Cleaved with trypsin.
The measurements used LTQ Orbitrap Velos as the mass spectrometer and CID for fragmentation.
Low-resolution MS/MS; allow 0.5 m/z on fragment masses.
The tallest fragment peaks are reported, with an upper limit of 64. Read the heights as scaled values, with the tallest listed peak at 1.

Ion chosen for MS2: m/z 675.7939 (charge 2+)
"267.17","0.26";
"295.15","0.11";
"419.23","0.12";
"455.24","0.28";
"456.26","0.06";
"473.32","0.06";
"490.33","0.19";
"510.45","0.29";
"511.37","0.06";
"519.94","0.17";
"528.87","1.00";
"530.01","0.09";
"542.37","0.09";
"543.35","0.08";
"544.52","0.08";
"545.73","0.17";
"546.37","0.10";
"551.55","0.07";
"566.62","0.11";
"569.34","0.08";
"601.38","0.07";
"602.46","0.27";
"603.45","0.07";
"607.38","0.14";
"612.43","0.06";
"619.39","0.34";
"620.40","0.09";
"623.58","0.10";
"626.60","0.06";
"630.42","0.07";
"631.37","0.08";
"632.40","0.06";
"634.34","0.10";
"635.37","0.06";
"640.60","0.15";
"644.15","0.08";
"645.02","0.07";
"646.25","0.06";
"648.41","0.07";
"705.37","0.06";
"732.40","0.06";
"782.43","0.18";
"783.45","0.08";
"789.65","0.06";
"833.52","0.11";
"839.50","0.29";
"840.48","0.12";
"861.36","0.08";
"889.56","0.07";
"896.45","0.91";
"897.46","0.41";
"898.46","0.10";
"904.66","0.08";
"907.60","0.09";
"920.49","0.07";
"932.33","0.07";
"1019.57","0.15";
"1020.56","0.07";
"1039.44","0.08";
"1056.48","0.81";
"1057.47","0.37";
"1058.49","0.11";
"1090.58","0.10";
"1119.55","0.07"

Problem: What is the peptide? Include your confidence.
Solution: FFC[Carbamidomethyl]GGYEATNGK
Probability correct: 99%

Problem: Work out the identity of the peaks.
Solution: y10++ 528.87; y9 896.45; y10 1056.48; y9 iso1 897.46; y10 iso1 1057.47; y6 619.39; y8 839.50; b3 455.24; y11++ 602.46; a2 267.17; y5 490.33; y7 782.43; y10-H2O++ 519.94; y8 iso1 840.48; y4 419.23; b2 295.15; y6 iso1 620.40; y7 iso1 783.45; b7 861.36; y10-NH3 1039.44; b5 569.34; b8 932.33; a10 1119.55; y6-H2O 601.38; b3 iso1 456.26; y5-NH3 473.32; b6 732.40

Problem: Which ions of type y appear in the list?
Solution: y4, y5, y6, y7, y8, y9, y10 and y11.

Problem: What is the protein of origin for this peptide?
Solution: Subtilisin-like protease SBT1.5 (SBT1.5, Q9LUM3), residues 183 to 194; number of other genes with the same peptide: 2.

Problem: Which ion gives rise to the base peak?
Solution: m/z 528.87 is assigned as y10++, that is, the last 10 residues (CGGYEATNGK), charge 2+.